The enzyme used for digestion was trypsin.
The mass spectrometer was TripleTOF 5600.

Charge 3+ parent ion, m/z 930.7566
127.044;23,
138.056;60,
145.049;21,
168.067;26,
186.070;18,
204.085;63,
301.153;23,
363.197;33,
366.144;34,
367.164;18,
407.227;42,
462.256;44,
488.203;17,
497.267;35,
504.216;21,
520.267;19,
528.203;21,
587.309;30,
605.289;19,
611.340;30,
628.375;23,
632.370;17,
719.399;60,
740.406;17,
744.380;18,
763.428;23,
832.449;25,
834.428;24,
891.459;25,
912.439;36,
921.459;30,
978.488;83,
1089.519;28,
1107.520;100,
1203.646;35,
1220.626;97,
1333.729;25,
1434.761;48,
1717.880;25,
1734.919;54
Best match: unknown
Measured neutral mass: 2789.248 Da